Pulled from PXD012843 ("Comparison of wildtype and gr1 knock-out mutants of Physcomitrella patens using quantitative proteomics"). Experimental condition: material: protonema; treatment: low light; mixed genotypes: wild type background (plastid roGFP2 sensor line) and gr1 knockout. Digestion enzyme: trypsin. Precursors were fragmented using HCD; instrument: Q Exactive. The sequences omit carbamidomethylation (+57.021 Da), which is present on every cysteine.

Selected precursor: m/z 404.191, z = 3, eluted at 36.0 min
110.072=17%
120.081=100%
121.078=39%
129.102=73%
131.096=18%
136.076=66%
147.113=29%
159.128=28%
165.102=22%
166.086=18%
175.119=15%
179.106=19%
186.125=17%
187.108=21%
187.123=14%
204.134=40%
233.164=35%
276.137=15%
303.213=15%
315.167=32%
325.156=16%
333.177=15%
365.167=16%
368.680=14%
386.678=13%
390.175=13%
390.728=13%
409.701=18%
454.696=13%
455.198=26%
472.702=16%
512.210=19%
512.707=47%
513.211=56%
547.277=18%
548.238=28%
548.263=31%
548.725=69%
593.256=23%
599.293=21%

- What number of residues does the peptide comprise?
  Residue count: 11.

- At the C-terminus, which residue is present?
  Lysine, written K.

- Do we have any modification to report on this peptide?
  Modifications to report: none.

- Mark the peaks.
  129.102 -> y1-H2O; 136.076 -> Imm-Y; 147.113 -> y1; 186.125 -> y2-H2O; 187.108 -> y2-NH3; 204.134 -> y2; 315.167 -> y3-H2O; 333.177 -> y3; 547.277 -> y5; 593.256 -> b5

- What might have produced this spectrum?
  KAYDDADVEGK
Estimated probability: 99%